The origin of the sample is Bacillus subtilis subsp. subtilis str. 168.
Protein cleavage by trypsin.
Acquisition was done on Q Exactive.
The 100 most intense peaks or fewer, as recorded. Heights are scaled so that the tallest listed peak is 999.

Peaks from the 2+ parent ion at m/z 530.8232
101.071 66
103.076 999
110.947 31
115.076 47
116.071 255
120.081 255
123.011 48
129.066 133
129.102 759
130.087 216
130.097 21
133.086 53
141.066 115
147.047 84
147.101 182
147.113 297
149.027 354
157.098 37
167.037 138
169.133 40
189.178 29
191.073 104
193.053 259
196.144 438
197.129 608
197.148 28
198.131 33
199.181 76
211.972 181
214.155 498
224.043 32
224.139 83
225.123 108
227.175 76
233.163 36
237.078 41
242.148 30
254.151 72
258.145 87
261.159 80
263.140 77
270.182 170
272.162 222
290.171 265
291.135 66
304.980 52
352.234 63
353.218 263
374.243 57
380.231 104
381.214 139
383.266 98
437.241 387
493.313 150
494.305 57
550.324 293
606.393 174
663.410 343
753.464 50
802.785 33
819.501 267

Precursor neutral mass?
A neutral mass of 1059.632 Da follows from (m/z − 1.00728) × 2.

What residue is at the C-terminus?
That is lysine (K).

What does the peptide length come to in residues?
Length: 9 residues.

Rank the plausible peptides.
* QLGVILFE(me)K [good]

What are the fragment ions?
y1 147.113
y2 290.171
y3 437.241
y4 550.324
y5 663.410
y7 819.501
b2 242.148
y1-H2O 129.102
y1-NH3 130.087
y2-H2O 272.162
b2-H2O 224.139
b2-NH3 225.123
b4-H2O 380.231
b4-NH3 381.214
b5-H2O 493.313
b5-NH3 494.305
b6-H2O 606.393
b7-H2O 753.464
a1 101.071
a2 214.155
int. LGV 270.182
int. ILF 374.243
int. LGVI 383.266
F immonium 120.081

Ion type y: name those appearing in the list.
y1, y2, y3, y4, y5 and y7.

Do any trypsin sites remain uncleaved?
Missed cleavages: none.

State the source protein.
DNA polymerase I (polA, O34996), residues 537 to 545.